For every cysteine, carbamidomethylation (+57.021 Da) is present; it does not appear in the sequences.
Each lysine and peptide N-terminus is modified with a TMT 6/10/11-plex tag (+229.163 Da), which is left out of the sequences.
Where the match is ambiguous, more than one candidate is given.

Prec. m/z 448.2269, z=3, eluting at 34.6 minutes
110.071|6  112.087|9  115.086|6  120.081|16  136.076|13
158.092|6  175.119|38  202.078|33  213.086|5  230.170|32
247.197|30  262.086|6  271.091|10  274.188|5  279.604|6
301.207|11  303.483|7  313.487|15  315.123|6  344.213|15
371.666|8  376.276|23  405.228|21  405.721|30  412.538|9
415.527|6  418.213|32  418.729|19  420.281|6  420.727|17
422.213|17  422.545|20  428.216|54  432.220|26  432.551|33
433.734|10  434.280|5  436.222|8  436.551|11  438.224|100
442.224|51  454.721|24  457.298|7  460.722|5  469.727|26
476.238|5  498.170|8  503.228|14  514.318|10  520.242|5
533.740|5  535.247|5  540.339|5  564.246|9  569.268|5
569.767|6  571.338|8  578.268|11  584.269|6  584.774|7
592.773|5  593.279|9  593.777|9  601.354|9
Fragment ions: 112.087 [Imm-R-NH3], 158.092 [y1-NH3+], 175.119 [y1+], 230.170 [whole tag], 271.091 [y4-NH3++], 274.188 [y2+], 279.604 [y4++], 315.123 [y5++], 344.213 [b1+], 371.666 [y6++], 405.228 [y3+], 442.224 [prec-H2O+++], 457.298 [b2+], 514.318 [b3+], 601.354 [b4+]
Match: NLGSIADMVR with a calcium ion in place of two protons (+37.947 Da); the site is not settled
Estimated confidence: 0.90
Neutral mass: 1341.659 Da

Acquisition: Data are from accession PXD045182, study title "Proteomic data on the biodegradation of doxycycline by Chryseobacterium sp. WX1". Taxonomy: Chryseobacterium sp. P567. Cells lysed in 8 M urea/1% SDS with sonication, BCA quantified, reduced, alkylated, digested; peptides TMT-labelled, pooled, fractionated by high-pH C18 UPLC; fractions analysed on Orbitrap Exploris 480. Digestion protease: trypsin. Spectra were recorded on Orbitrap Exploris 480 using HCD fragmentation.